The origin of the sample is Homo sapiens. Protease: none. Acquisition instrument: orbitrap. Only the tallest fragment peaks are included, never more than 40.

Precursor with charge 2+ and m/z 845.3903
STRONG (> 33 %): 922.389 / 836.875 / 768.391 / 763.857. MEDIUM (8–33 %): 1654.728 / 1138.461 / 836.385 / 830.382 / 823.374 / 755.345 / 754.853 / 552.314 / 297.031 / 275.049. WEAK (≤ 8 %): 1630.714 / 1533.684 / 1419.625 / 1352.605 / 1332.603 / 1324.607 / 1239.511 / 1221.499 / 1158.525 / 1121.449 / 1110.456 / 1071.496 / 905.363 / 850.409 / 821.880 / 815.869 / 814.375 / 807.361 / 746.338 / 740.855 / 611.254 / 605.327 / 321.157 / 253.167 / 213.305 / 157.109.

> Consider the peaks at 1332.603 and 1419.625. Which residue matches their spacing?
Measured gap 87.022 versus residue mass 87.032: a match to serine (S).

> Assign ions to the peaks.
321.157 [y2-NH3+] | 552.314 [y4+] | 611.254 [b12-H2O++] | 746.338 [b14-NH3++] | 754.853 [b14++] | 768.391 [y6+] | 807.361 [b8+] | 836.385 [precursor-H2O++] | 836.875 [precursor-NH3++] | 905.363 [b9-NH3+] | 922.389 [b9+] | 1071.496 [y9+] | 1121.449 [b11-NH3+] | 1138.461 [b11+] | 1158.525 [y10+] | 1221.499 [b12-H2O+] | 1239.511 [b12+] | 1324.607 [a13+] | 1332.603 [y12+] | 1352.605 [b13+] | 1419.625 [y13+] | 1533.684 [y14+]

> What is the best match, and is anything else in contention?
* RNSSSSSTDSETLRY: very strong, 99%